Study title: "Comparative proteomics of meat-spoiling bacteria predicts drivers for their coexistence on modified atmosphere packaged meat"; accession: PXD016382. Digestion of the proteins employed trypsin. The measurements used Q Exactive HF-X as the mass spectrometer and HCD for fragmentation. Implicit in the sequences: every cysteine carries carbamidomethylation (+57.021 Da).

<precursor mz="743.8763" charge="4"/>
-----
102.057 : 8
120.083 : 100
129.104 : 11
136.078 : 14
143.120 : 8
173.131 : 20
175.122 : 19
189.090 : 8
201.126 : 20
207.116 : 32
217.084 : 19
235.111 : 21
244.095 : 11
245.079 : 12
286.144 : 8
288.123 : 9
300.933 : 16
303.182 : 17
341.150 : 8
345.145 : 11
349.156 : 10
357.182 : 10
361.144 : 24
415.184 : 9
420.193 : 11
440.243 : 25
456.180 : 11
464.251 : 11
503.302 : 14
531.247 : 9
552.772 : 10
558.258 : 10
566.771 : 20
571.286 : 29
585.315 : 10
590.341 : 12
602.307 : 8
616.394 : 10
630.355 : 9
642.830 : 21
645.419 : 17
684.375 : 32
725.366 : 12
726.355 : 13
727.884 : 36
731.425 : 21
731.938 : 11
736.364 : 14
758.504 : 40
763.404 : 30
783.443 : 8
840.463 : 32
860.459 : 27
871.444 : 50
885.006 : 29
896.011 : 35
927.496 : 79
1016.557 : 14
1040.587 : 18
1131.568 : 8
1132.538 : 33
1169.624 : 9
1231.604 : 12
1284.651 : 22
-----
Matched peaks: {"y(1) +R": 175.122, "y(2) +Q": 303.182, "y(3) +H": 440.243, "y(4) +M": 571.286, "y(4)++": 286.144, "y(5) +L": 684.375, "y(6) +V": 783.443, "y(7) +G": 840.463, "y(8) +S": 927.496, "y(8)++": 464.251, "y(9) +I": 1040.587, "y(10) +E": 1169.624, "y(10)++": 585.315, "y(11) +D": 1284.651, "y(11)++": 642.830, "y(13)++ +GI": 727.884, "y(14)++ +A": 763.404, "y(16)++ +SE": 871.444, "b(2) +FS": 235.111, "b(3) +N": 349.156, "b(4) +A": 420.193, "b(9)++": 531.247, "b(10) +A": 1132.538, "b(10)++": 566.771, "b(11) +V": 1231.604, "b(10)-NH3++": 558.258, "a(2)": 207.116, "internal-IS-CO": 173.131, "internal-SE-CO": 189.090, "internal-IS": 201.126, "internal-SE": 217.084, "internal-DE": 245.079, "internal-SEA": 288.123, "internal-SEAG": 345.145, "internal-AGID": 357.182, "Imm-E": 102.057, "Imm-F": 120.083, "Imm-Y": 136.078}
First choice: FSNAINHYNAVSEAGIDEISGVLMHQR
Assignment confidence: confident, 99%
PTMs: none
Chemical formula: C128H198N38O42S
Intensity explained: 68%
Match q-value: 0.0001
Species: Brochothrix thermosphacta